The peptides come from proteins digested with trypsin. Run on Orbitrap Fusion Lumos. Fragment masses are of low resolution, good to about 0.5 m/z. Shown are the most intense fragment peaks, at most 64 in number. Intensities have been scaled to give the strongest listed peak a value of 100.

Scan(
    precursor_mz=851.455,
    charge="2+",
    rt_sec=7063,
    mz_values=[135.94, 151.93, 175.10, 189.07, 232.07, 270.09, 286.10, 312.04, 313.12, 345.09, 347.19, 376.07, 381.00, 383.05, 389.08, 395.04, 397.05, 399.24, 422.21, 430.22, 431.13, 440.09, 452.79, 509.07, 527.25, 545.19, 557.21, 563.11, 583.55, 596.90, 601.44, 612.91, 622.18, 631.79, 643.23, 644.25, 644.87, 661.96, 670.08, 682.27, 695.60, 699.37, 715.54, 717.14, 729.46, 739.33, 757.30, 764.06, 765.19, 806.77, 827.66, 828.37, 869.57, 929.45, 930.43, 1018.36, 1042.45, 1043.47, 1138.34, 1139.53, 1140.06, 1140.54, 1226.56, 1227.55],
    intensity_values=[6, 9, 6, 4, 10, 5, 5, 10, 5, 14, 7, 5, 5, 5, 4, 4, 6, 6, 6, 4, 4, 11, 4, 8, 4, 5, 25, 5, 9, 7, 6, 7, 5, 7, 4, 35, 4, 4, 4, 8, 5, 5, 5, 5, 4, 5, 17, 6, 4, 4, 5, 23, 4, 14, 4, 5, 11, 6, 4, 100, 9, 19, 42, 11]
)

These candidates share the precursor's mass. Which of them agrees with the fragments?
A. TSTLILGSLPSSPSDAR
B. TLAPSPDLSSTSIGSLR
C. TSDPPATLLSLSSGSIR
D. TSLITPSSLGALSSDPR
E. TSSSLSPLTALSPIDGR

Option: E; peptide: TSSSLSPLTALSPIDGR.

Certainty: almost certain, 99%
Explained peaks:
175.10 y1+
189.07 b2+
232.07 y2+
345.09 b4-H2O+
347.19 y3+
545.19 b6-H2O+
557.21 y5+
563.11 b6+
644.25 y6+
739.33 y7-H2O+
757.30 y7+
828.37 y8+
929.45 y9+
930.43 y9+ isotope
1042.45 y10+
1043.47 y10+ isotope
1139.53 y11+
1226.56 y12+
1227.55 y12+ isotope